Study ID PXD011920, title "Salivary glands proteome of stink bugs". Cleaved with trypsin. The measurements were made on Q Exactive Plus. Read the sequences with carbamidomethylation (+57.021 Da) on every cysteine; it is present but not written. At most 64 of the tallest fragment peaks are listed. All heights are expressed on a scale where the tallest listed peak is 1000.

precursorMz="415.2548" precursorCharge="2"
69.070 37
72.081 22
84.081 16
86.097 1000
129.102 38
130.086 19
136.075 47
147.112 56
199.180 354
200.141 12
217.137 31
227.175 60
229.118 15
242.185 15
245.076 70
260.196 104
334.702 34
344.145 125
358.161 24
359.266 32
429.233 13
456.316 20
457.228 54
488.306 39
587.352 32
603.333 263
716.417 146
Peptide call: ILDDILK
ID confidence: speculative, 15%
Other candidates: LIDDLLK, speculative, 15%; IIDDLLK, speculative, 15%; LLDDLLK, speculative, 15%
Leucine and isoleucine cannot be told apart here.
Fragment ions for the first candidate: {"147.112": "y1", "260.196": "y2", "488.306": "y4", "603.333": "y5", "716.417": "y6", "227.175": "b2", "457.228": "b4", "129.102": "y1-H2O", "130.086": "y1-NH3", "242.185": "y2-H2O", "199.180": "a2", "429.233": "a4", "229.118": "LD internal", "344.145": "LDD internal", "84.081": "K-NH3 immonium", "86.097": "L/I immonium"}